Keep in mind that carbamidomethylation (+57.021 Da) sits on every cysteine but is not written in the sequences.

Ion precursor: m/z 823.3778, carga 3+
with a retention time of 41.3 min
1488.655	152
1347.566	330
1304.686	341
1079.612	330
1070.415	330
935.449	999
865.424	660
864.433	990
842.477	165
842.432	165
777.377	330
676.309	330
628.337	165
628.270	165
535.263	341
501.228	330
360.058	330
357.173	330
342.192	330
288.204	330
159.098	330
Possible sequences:
1. NGEDLFNNSLNEWASELCSLR - 90%
Chemical formula: C104H158N30O38S
Mass error: +1.7 ppm
Cleavages seen: 5 of 20
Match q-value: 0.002
Precursor neutral mass: 2467.112 Da
Order not fixed by the main ion series: N1-E12, S15-L17, C18-S19, L20-R21
Fragment matches: 288.204: y2 | 535.263: y4 | 864.433: y7 | 935.449: y8 | 1347.566: b12 | 357.173: int LNE

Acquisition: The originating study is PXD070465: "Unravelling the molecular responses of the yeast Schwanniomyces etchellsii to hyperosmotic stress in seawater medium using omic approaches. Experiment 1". Sample details: organism: Schwanniomyces etchellsii; strain: CECT 11406; material: yeast cells. Peptides were produced with trypsin as the protease. Data acquired on TripleTOF 6600+.